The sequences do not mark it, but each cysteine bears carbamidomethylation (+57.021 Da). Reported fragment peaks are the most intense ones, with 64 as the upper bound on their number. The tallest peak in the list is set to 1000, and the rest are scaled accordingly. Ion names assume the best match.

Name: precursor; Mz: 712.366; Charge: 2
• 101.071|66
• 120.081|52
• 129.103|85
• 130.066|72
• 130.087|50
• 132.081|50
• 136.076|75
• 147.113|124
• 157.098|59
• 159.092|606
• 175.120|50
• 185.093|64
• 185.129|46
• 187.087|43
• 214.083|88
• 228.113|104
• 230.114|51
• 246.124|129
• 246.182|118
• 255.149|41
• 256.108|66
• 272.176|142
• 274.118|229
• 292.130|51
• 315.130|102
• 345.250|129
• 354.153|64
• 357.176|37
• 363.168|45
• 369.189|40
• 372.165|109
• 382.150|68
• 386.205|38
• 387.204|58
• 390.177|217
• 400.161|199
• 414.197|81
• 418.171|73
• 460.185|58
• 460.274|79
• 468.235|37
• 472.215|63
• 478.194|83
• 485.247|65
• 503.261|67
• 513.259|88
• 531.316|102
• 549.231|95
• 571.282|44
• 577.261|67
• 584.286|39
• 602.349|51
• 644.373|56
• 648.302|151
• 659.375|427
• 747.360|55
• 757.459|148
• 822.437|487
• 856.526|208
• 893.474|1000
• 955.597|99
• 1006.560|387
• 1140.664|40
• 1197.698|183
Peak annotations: y1 +K at 147.113 | y2 +V at 246.182 | y3 +V at 345.250 | y4 +D at 460.274 | y5 +A at 531.316 | y6 +A at 602.349 | y7 +G at 659.375 | y8 +Y at 822.437 | y9 +A at 893.474 | y10 +I at 1006.560 | b4 at 418.171 | y1-H2O at 129.103 | y1-NH3 at 130.087 | b3-H2O at 214.083 | b4-H2O at 400.161 | b6-H2O at 584.286 | a4 at 390.177 | internal-IA at 185.129 | internal-SW-CO at 246.124 | internal-SW-H2O at 256.108 | internal-SW at 274.118 | internal-AYG at 292.130 | internal-GAAD at 315.130 | internal-AADV at 357.176 | internal-AYGA at 363.168 | internal-SWI at 387.204 | imm. Y at 136.076 | imm. W at 159.092
Interpretation: GSSWIAYGAADVVK - very strong, 99%
Calculated mass: 1422.7143 Da; Cleavages seen: 10 of 13; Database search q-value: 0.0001; Observed mass: 1422.717 Da

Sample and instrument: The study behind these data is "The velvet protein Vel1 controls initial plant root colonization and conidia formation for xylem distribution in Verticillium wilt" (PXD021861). The biological material was derived from Verticillium dahliae JR2. The sample: strain: JR2; material: mycelium; medium: potato dextrose medium; time: 72 h growth; extract: GFP-Trap affinity pull-down. Digestion of the proteins employed trypsin. Instrument: Q Exactive HF. Where isotope peaks gave a fragment's charge, it was converted to its singly charged m/z.